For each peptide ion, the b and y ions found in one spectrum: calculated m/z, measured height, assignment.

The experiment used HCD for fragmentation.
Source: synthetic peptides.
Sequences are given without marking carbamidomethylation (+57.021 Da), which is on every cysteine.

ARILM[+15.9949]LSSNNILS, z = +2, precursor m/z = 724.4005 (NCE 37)
106.050(24) = y1
219.134(338) = y2
228.146(95) = b2
341.230(76) = b3
357.720(60) = b6^2
401.236(219) = b7^2
444.752(14) = b8^2
454.314(296) = b4
501.774(96) = b9^2
558.795(390) = b10^2
601.349(501) = b5
615.337(180) = b11^2
714.433(522) = b6
801.465(374) = b7
888.497(183) = b8
1002.540(342) = b9
1116.583(999) = b10
1229.667(173) = b11

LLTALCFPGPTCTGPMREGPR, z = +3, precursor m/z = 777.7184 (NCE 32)
175.119(219) = y1
227.175(234) = b2
328.223(77) = b3
329.193(120) = y3
399.260(81) = b4
679.819(92) = y12^2
708.330(80) = y13^2
756.856(999) = y14^2
830.390(396) = y15^2
910.405(502) = y16^2
966.948(288) = y17^2
1002.466(211) = y18^2
1052.990(374) = y19^2

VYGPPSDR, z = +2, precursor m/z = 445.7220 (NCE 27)
175.119(65) = y1
237.619(4) = y4^2
263.139(130) = b2
286.145(208) = y5^2
290.146(32) = y2
314.656(35) = y6^2
320.160(38) = b3
377.178(9) = y3
396.188(34) = y7^2
474.231(158) = y4
571.283(125) = y5
628.305(999) = y6
791.368(160) = y7

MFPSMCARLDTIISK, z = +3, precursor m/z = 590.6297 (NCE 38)
147.113(388) = y1
234.145(999) = y2
279.116(129) = b2
347.229(337) = y3
460.313(32) = y4
561.361(72) = y5
588.824(57) = y10^2
654.344(130) = y11^2
676.388(23) = y6
697.860(460) = y12^2
746.387(310) = y13^2
1176.641(51) = y10
1307.681(32) = y11
1394.713(53) = y12

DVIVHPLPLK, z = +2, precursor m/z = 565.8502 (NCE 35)
147.113(340) = y1
215.103(828) = b2
260.197(99) = y2
328.187(609) = b3
352.726(312) = y6^2
357.250(977) = y3
387.729(18) = b7^2
402.261(85) = y7^2
427.255(118) = b4
436.255(16) = b8^2
458.803(181) = y8^2
470.334(187) = y4
508.337(37) = y9^2
564.314(283) = b5
567.386(999) = y5
661.367(61) = b6
704.445(379) = y6
774.451(272) = b7
803.514(360) = y7
871.504(13) = b8
916.598(275) = y8
984.588(69) = b9

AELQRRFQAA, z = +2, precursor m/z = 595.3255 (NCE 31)
161.092(111) = y2
201.087(255) = b2
289.151(18) = y3
314.171(49) = b3
374.714(29) = y6^2
377.720(92) = b6^2
436.219(20) = y4
438.744(24) = y7^2
451.254(146) = b7^2
495.286(736) = y8^2
515.283(90) = b8^2
550.802(116) = b9^2
559.807(999) = y9^2
592.320(89) = y5
598.331(46) = b5
754.432(22) = b6

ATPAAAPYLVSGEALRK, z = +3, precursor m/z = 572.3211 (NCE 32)
147.113(11) = y1
173.092(159) = b2
303.214(20) = y2
308.692(9) = y5^2
337.203(65) = y6^2
380.719(226) = y7^2
416.298(33) = y3
430.253(132) = y8^2
486.795(34) = y9^2
487.335(118) = y4
568.327(11) = y10^2
616.378(95) = y5
616.854(540) = y11^2
652.372(147) = y12^2
673.399(312) = y6
687.891(321) = y13^2
723.409(288) = y14^2
760.431(999) = y7
771.936(187) = y15^2
859.500(365) = y8
972.584(108) = y9
1135.647(17) = y10
1232.700(280) = y11
1303.737(12) = y12
1374.774(11) = y13

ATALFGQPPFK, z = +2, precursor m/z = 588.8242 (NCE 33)
147.113(23) = y1
173.092(124) = b2
244.129(112) = b3
294.181(28) = y2
357.213(57) = b4
391.234(67) = y3
410.721(16) = y7^2
488.287(999) = y4
504.282(13) = b5
616.345(23) = y5
673.367(388) = y6
820.435(706) = y7
933.519(190) = y8
1004.556(136) = y9

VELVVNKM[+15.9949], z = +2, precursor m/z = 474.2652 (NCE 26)
166.053(52) = y1
229.118(999) = b2
254.133(3) = y4^2
294.148(90) = y2
303.668(14) = y5^2
342.202(400) = b3
360.210(105) = y6^2
408.191(228) = y3
424.731(23) = y7^2
441.271(134) = b4
507.260(616) = y4
540.339(20) = b5
606.328(458) = y5
654.382(5) = b6
719.412(765) = y6
782.477(6) = b7
848.455(105) = y7

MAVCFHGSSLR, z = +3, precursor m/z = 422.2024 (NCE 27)
175.119(82) = y1
203.085(203) = b2
328.677(413) = y6^2
375.235(39) = y3
402.212(172) = y7^2
462.267(81) = y4
482.227(900) = y8^2
519.289(730) = y5
531.761(704) = y9^2
567.280(999) = y10^2
656.347(480) = y6
803.416(456) = y7
963.447(315) = y8

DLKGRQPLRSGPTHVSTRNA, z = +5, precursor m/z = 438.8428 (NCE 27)
229.118(40) = b2
324.177(118) = y6^2
392.707(35) = y7^2
398.227(33) = b7^2
461.247(154) = y4
469.600(154) = b13^3
498.271(102) = y14^3
515.287(433) = b14^3
548.279(999) = y5
647.347(246) = y6
703.897(325) = b13^2